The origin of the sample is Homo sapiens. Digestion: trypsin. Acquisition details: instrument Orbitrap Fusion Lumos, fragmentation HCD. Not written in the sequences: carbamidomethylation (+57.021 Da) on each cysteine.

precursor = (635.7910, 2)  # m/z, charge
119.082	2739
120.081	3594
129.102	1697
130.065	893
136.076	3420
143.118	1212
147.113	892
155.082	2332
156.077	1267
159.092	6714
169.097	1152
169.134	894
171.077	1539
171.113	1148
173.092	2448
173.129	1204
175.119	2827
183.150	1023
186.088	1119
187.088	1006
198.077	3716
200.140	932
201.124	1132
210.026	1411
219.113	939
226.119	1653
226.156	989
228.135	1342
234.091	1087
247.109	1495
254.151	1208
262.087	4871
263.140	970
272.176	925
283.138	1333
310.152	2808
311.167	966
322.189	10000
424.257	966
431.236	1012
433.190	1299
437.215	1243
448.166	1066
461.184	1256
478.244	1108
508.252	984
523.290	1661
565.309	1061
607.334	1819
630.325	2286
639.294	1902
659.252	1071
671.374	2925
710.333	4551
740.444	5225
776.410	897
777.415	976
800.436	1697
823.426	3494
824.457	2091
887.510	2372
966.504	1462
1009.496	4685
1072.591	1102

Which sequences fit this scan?
TCWLAMADFR
Confidence: 99%

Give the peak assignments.
120.081 → imm(F)
159.092 → imm(W)
175.119 → y1
234.091 → a2
262.087 → b2
322.189 → y2
437.215 → y3
448.166 → b3
508.252 → y4
639.294 → y5
710.333 → y6
1009.496 → y8

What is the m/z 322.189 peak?
Peak m/z 322.189 -> y2: the last 2 residues (FR), charge 1+.